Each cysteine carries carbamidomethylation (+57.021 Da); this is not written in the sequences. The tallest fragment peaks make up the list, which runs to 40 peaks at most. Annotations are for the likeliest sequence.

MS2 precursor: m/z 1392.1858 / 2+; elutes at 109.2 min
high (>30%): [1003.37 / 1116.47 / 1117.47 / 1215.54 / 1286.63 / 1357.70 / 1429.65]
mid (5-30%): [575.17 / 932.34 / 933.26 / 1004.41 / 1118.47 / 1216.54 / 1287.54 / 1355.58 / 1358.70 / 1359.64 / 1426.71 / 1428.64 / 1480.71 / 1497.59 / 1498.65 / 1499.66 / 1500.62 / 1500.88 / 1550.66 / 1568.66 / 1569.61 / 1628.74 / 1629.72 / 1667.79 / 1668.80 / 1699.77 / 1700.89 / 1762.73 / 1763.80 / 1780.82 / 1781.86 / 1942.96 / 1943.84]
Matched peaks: 575.17 [y_5] | 932.34 [y_9] | 933.26 [y_9 iso1] | 1003.37 [y_10] | 1004.41 [y_10 iso1] | 1116.47 [y_11] | 1117.47 [y_11 iso1] | 1215.54 [y_12] | 1216.54 [y_12 iso1] | 1286.63 [y_13] | 1287.54 [y_13 iso1] | 1355.58 [b_13] | 1357.70 [y_14] | 1358.70 [y_14 iso1] | 1426.71 [b_14] | 1428.64 [y_15] | 1497.59 [b_15] | 1499.66 [y_16] | 1500.62 [y_16 iso1] | 1550.66 [b_16-H2O] | 1568.66 [b_16] | 1569.61 [b_16 iso1] | 1628.74 [y_17] | 1629.72 [y_17 iso1] | 1667.79 [b_17] | 1668.80 [b_17 iso1] | 1699.77 [y_18] | 1700.89 [y_18 iso1] | 1762.73 [b_18-H2O] | 1763.80 [b_18-NH3] | 1780.82 [b_18] | 1781.86 [b_18 iso1] | 1942.96 [y_20] | 1943.84 [y_20 iso1]
Possible peptides:
  LESVQNAVDQAEAAAAVIAGGNEPYAPK 90%
PTMs: none | Elemental formula: C120H191N33O43 | Theoretical neutral mass: 2782.3774 Da | Mass error: -7.3 ppm | Intensity explained: 90% | Backbone bonds with an ion: 12 of 27 | Observed mass: 2782.357 Da

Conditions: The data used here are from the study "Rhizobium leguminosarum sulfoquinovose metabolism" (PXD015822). Material from Rhizobium cf. leguminosarum was analysed. Whole-cell lysates in SDS buffer, acetone precipitation, urea/thiourea resuspension, TCEP reduction, chloroacetamide alkylation, overnight trypsin digestion, C18 StageTip cleanup; label-free DDA on LTQ Orbitrap Elite. Recorded for this sample: material: whole cell lysate; treatment: sulfoquinovose. Enzymatic digestion was performed using trypsin. Instrument = LTQ Orbitrap Elite; fragmentation = CID. Expect fragment mass errors of up to 0.5 m/z.